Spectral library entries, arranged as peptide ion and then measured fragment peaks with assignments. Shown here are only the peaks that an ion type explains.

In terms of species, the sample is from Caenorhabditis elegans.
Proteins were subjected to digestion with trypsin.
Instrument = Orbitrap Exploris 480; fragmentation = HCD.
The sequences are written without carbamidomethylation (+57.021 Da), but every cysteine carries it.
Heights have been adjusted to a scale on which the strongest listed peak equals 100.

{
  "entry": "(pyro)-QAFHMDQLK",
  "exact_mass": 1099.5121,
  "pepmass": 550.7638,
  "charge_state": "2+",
  "peaks": [[120.080, 72, "imm F"], [129.102, 100, "y1-H2O"], [130.086, 59, "y1-NH3"], [147.112, 94, "y1"], [155.081, 12, "a2"], [257.138, 8, "int. FH-CO"], [260.196, 22, "y2"], [285.135, 7, "int. FH"], [370.245, 9, "y3-H2O"], [371.228, 17, "y3-NH3"], [375.130, 9, "int. MDQ"], [386.192, 72, "y6^2"], [388.251, 11, "y3"], [439.205, 47, "a4"], [459.728, 26, "y7^2"], [467.201, 60, "b4"], [503.280, 25, "y4"], [512.189, 9, "int. HMDQ"], [541.757, 7, "prec-H2O^2"], [598.242, 23, "b5"], [634.317, 65, "y5"], [713.264, 64, "b6"], [771.379, 23, "y6"], [813.335, 18, "a7"], [841.324, 91, "b7"], [926.411, 12, "a8"], [954.409, 32, "b8"]]
}
Assignment confidence: 0.99